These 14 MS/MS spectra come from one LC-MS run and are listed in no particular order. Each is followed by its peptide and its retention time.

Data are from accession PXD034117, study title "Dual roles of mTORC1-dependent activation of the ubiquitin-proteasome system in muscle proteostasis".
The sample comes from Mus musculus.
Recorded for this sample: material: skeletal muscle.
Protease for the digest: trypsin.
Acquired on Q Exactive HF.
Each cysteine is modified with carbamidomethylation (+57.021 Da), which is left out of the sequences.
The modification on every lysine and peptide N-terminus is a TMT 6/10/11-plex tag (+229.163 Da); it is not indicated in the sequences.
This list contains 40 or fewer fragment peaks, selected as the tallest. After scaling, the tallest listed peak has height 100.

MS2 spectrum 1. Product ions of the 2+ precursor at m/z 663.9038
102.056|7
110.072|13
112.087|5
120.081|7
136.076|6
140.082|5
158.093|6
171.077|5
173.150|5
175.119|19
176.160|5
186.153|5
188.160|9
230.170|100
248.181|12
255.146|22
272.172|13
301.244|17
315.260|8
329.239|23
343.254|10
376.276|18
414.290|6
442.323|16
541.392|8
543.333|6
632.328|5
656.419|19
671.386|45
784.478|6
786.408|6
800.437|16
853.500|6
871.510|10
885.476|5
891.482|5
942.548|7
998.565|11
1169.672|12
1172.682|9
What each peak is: y1 +R (175.119), y2 +P (272.172), y7 (671.386), y8 +D (786.408), y9 +V (885.476), y10 +L (998.565), b1 +V (329.239), b2 +L (442.323), b3 +V (541.392), b4 +D (656.419), b6 +AG (784.478), b7 +S (871.510), b8 +A (942.548), y1-17 (158.093), y2-17 (255.146), b7-18 (853.500), a1 (301.244), R-17 immonium (112.087), whole tag (230.170)
Top hit: VLVDAGSALPR
How sure: 99%
Also possible: none in contention
Elution time: 55.7 minutes

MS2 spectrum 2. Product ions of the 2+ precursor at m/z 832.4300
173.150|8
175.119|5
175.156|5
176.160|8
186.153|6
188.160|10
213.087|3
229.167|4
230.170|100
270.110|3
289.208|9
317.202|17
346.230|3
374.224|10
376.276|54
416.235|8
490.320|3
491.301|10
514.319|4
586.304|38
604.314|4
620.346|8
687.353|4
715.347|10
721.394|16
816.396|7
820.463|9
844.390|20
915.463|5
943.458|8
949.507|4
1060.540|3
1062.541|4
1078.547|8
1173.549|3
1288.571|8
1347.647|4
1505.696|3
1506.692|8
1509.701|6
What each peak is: y1 +K (376.276), y2 +D (491.301), y3 +E (620.346), y4 +T (721.394), y5 +V (820.463), y6 +E (949.507), y7 +E (1078.547), y10 +GPD (1347.647), b1 +S (317.202), b2 +G (374.224), b4 +PD (586.304), b5 +E (715.347), b6 +E (844.390), b7 +V (943.458), b9 +TE (1173.549), b10 +D (1288.571), y7-18 (1060.540), a1 (289.208), a2 (346.230), a5 (687.353), a6 (816.396), a7 (915.463), internal PD (213.087), internal GPD (270.110), whole tag (230.170)
Top hit: SGPDEEVTEDK
How sure: 99%
Also possible: none in contention
Elution time: 27.9 minutes

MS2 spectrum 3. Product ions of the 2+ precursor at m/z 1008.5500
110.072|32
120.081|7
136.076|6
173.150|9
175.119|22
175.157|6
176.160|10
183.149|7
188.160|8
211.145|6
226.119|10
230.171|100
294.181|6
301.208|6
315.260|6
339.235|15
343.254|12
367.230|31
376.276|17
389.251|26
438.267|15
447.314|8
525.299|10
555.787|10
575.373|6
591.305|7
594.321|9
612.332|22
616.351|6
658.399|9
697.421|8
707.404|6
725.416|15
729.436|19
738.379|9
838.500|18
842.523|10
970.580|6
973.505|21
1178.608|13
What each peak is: y1 +R (175.119), y3 +IT (389.251), y5 +SD (591.305), y6 +F (738.379), y10 (1178.608), b1 +H (367.230), b2 +A (438.267), b3 +S (525.299), b4 +S (612.332), b5 +I (725.416), b6 +L (838.500), b4-18 (594.321), b5-18 (707.404), a1 (339.235), a5 (697.421), internal LP-28 (183.149), internal LP (211.145), H immonium (110.072), F immonium (120.081), whole tag (230.171)
Top hit: HASSILPITEFSDITR
How sure: 90%
Also possible: none in contention
Elution time: 70.2 minutes

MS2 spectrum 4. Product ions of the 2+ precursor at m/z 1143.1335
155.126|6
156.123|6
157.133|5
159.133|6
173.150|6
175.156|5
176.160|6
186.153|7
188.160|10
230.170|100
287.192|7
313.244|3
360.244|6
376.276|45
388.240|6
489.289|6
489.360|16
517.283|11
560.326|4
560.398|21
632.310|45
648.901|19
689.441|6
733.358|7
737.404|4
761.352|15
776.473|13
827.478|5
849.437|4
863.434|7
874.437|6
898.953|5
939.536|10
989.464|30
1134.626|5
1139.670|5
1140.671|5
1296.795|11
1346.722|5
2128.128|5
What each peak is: y1 +K (376.276), y2 +L (489.360), y3 +A (560.398), y4 +E (689.441), y5 +S (776.473), y6 +Y (939.536), y7 +K (1296.795), y7(2+) (648.901), y10(2+) +ELD (827.478), b1 +G (287.192), b2 +T (388.240), b3 +E (517.283), b4 +D (632.310), b5 +E (761.352), b6 +L (874.437), b7 +D (989.464), b8 +K (1346.722), b11(2+) +YSE (863.434), b12(2+) +A (898.953), a2 (360.244), a3 (489.289), a5 (733.358), precursor-17(2+) (1134.626), internal KYSE (737.404), whole tag (230.170)
Top hit: GTEDELDKYSEALK
How sure: 99%
Also possible: none in contention
Elution time: 52.1 minutes

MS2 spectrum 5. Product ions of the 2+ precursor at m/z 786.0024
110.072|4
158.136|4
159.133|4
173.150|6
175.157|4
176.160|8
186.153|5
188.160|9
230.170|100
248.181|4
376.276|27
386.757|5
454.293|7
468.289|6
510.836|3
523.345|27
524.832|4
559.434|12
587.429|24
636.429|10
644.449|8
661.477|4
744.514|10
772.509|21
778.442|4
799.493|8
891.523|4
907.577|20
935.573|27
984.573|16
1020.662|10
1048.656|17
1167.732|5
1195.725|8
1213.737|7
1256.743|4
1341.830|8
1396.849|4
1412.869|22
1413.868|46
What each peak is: y1 +K (376.276), y2 +F (523.345), y3 +I (636.429), y4 +Y (799.493), y6 +GQ (984.573), b1 +K (587.429), b2 +G (644.449), b3 +Q (772.509), b4 +Y (935.573), b4(2+) (468.289), b5 +I (1048.656), b5(2+) (524.832), b6 +F (1195.725), a1 (559.434), a3 (744.514), a4 (907.577), a5 (1020.662), a6 (1167.732), whole tag (230.170)
Top hit: KGQYIFK
How sure: 99%
Also possible: none in contention
Elution time: 43.5 minutes

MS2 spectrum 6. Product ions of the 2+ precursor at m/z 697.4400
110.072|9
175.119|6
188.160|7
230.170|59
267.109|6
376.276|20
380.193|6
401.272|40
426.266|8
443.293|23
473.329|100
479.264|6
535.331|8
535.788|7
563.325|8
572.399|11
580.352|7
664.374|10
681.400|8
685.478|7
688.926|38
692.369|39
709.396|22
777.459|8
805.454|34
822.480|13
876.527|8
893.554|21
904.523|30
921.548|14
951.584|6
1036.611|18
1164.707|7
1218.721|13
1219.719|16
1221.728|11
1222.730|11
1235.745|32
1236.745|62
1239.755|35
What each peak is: y1 +K (376.276), y2 +P (473.329), y3 +V (572.399), y4 +I (685.478), y6 +HE (951.584), b2 +GR (443.293), b3 +H (580.352), b4 +E (709.396), b5 +I (822.480), b6 +V (921.548), b2-17 (426.266), b3-17 (563.325), b4-17 (692.369), b5-17 (805.454), b6-17 (904.523), a4 (681.400), a6 (893.554), precursor-17(2+) (688.926), internal HE (267.109), internal HEI (380.193), internal HEIV (479.264), H immonium (110.072), whole tag (230.170)
Top hit: GRHEIVPK
How sure: 99%
Also possible: none in contention
Elution time: 25.9 minutes

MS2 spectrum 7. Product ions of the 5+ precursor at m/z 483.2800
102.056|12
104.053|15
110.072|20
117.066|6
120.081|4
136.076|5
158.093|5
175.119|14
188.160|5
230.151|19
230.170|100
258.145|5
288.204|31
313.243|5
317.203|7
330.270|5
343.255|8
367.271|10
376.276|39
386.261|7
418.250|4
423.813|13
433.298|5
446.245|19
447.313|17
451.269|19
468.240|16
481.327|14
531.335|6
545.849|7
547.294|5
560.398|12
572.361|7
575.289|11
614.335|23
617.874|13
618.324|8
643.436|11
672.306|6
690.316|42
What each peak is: y1 +K (376.276), y2(2+) +K (367.271), y3(2+) +L (423.813), y4(2+) +D (481.327), y5(2+) +E (545.849), y7(2+) +GS (617.874), y8(3+) +K (531.335), b1 +S (317.203), b2 +E (446.245), b3 +E (575.289), b4 +D (690.316), b7(2+) +MKG (618.324), b4-18 (672.306), a2 (418.250), a3 (547.294), E immonium (102.056), M immonium (104.053), whole tag (230.170)
Top hit: SEEDMKGSEDLKK
How sure: 90%
Also possible: none in contention
Elution time: 35.7 minutes

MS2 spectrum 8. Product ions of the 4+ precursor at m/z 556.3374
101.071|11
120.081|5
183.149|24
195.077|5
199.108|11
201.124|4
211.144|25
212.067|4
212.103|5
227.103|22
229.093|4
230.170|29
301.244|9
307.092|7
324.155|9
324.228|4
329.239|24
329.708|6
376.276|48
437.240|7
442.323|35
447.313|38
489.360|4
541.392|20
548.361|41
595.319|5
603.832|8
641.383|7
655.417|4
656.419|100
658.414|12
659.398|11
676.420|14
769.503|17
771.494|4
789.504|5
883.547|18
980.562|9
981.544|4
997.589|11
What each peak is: y1 +K (376.276), y2 +A (447.313), y3 +T (548.361), y4 +Q (676.420), y5 +I (789.504), b1 +V (329.239), b2 +L (442.323), b3 +V (541.392), b4 +D (656.419), b5 +I (769.503), b6 +N (883.547), b7 +N (997.589), y4-18 (658.414), y4-17 (659.398), y4-18(2+) (329.708), y5-18 (771.494), b7-17 (980.562), a1 (301.244), internal PL-28 (183.149), internal PE-28 (199.108), internal PL (211.144), internal NP (212.103), internal PE (227.103), internal NN (229.093), internal PEP (324.155), internal PLI (324.228), internal PEPL (437.240), Q immonium (101.071), whole tag (230.170)
Top hit: VLVDINNPEPLIQTAK
How sure: 99%
Also possible: none in contention
Elution time: 81.0 minutes

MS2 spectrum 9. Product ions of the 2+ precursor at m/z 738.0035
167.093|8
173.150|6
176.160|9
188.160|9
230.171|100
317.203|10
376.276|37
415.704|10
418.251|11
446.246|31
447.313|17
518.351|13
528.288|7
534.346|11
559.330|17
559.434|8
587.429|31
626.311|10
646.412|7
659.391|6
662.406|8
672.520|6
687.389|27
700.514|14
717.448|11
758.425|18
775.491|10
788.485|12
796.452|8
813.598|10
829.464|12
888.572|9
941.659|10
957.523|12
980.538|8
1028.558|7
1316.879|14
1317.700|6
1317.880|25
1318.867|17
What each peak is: y1 +K (376.276), y2 +A (447.313), y3 +S (534.346), y4 +Q (662.406), y5 +I (775.491), y6 +I (888.572), b1 +K (587.429), b2 +I (700.514), b3 +I (813.598), b4 +Q (941.659), a1 (559.434), a2 (672.520), whole tag (230.171)
Top hit: KIIQSAK
How sure: 99%
Also possible: none in contention
Probably mixed in: SELQAAQAAK/2 at m/z 737.94, with b2 (446.246), y3 (518.351), b3 (559.330), y4 (646.412), b4 (687.389), y5 (717.448), b5 (758.425), y6 (788.485), b6 (829.464), b7 (957.523), b8 (1028.558)
Elution time: 34.9 minutes

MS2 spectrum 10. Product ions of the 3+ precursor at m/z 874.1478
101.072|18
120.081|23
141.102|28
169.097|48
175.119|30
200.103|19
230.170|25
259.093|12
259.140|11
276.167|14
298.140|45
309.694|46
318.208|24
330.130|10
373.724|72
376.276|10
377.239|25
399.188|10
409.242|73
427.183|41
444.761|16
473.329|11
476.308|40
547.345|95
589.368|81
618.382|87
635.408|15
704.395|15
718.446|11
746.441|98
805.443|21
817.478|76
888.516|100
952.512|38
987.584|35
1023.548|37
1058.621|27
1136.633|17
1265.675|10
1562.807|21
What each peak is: y1 +R (175.119), y2 +T (276.167), y5 +SLI (589.368), y6 +D (704.395), y7 +T (805.443), y8 +F (952.512), y9 +A (1023.548), y10 +L (1136.633), y11 +E (1265.675), y14 +PAE (1562.807), b1 +F (377.239), b2 +V (476.308), b3 +A (547.345), b4 +A (618.382), b5 +Q (746.441), b6 +A (817.478), b7 +A (888.516), b8 +V (987.584), b9 +A (1058.621), y2-17 (259.140), a5 (718.446), internal AP-28 (141.102), internal AP (169.097), internal AQ (200.103), internal EE (259.093), internal PAE (298.140), internal AEE (330.130), internal PAEE (427.183), Q immonium (101.072), F immonium (120.081), whole tag (230.170)
Top hit: FVAAQAAVAPAEELAFTDSLITR
How sure: 99%
Also possible: none in contention
Elution time: 91.8 minutes

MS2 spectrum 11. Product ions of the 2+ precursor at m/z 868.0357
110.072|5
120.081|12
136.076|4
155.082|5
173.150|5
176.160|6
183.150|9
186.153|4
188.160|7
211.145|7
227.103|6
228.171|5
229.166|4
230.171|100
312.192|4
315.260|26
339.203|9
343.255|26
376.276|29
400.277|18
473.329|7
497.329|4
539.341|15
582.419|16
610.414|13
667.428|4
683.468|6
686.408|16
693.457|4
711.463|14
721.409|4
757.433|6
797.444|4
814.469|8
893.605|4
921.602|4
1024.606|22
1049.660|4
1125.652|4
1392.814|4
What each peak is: y1 +K (376.276), y2 +Y (539.341), y3 +F (686.408), y4 +Q (814.469), y6 +PL (1024.606), y7 +T (1125.652), y10 +GPI (1392.814), b1 +I (343.255), b2 +G (400.277), b3 +P (497.329), b4 +I (610.414), b5 +T (711.463), b7 +PL (921.602), b8 +Q (1049.660), y4-17 (797.444), b5-18 (693.457), a1 (315.260), a4 (582.419), a5 (683.468), a7 (893.605), internal GP (155.082), internal PI-28 (183.150), internal PI (211.145), internal PIT (312.192), internal PLQ (339.203), F immonium (120.081), Y immonium (136.076), whole tag (230.171)
Top hit: IGPITPLQFYK
How sure: 99%
Also possible: none in contention
Elution time: 86.8 minutes

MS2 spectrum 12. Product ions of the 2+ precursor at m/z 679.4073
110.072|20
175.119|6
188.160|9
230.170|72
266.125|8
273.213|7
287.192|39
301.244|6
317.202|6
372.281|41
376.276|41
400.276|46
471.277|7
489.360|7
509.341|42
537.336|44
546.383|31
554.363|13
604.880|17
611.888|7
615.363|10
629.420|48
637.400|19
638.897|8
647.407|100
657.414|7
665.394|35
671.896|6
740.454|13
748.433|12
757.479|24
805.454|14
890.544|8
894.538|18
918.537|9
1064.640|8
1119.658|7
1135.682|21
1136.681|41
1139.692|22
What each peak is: y1 +K (376.276), y2 +I (489.360), y3 +G (546.383), b1 +G (287.192), b2 +L (400.276), b3 +H (537.336), b4 +Q (665.394), y4-64 (629.420), y5-64 (757.479), y6-64 (894.538), b5-64 (748.433), b6-64 (805.454), b7-64 (918.537), a2 (372.281), a3 (509.341), a4 (637.400), precursor-64(2+) (647.407), H immonium (110.072), whole tag (230.170)
Top hit: GLHQM(ox)GIK
How sure: 99%
Also possible: none in contention
Elution time: 25.3 minutes

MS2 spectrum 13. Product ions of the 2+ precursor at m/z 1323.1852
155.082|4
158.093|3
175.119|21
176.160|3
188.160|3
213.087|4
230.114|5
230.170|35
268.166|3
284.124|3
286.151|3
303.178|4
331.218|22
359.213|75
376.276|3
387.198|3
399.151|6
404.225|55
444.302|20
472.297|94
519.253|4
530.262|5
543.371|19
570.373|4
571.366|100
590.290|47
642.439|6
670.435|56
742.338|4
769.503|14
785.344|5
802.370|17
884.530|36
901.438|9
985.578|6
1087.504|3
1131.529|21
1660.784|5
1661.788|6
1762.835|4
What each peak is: y1 +R (175.119), y2 +Q (303.178), y3 +T (404.225), y4 +D (519.253), y5 +A (590.290), y7 +PD (802.370), y8 +V (901.438), y10 +TE (1131.529), y15 (1660.784), b1 +E (359.213), b2 +L (472.297), b3 +V (571.366), b4 +V (670.435), b5 +V (769.503), b6 +D (884.530), b7 +T (985.578), y1-17 (158.093), y2-17 (286.151), y3-17 (387.198), y7-17 (785.344), a1 (331.218), a2 (444.302), a3 (543.371), a4 (642.439), internal PG (155.082), internal PD (213.087), internal TQ (230.114), internal PGI (268.166), internal PDA (284.124), internal PDAD (399.151), internal PGIFD (530.262), whole tag (230.170), y15 M+1 (1661.788)
Top hit: ELVVVDTPGIFDTEVPDADTQR
How sure: 99%
Also possible: none in contention
Elution time: 81.9 minutes

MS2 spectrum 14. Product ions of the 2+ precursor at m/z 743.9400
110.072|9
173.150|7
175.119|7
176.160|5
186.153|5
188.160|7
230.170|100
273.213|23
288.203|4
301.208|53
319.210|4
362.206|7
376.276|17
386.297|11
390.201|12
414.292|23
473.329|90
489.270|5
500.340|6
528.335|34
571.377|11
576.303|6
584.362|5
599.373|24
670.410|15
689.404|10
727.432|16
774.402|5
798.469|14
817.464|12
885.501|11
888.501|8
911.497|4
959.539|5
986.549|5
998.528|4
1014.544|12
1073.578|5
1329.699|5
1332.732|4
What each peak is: y1 +K (376.276), y2 +P (473.329), y4 +SE (689.404), y6 +GA (817.464), y7 +A (888.501), y8 +A (959.539), y9 +N (1073.578), b1 +A (301.208), b2 +I (414.292), b3 +N (528.335), b4 +A (599.373), b5 +A (670.410), b6 +G (727.432), b7 +A (798.469), b8 +S (885.501), b9 +E (1014.544), y3-18 (584.362), a1 (273.213), a2 (386.297), a3 (500.340), a4 (571.377), a9 (986.549), whole tag (230.170)
Top hit: AINAAGASEPK
How sure: 99%
Also possible: none in contention
Elution time: 31.1 minutes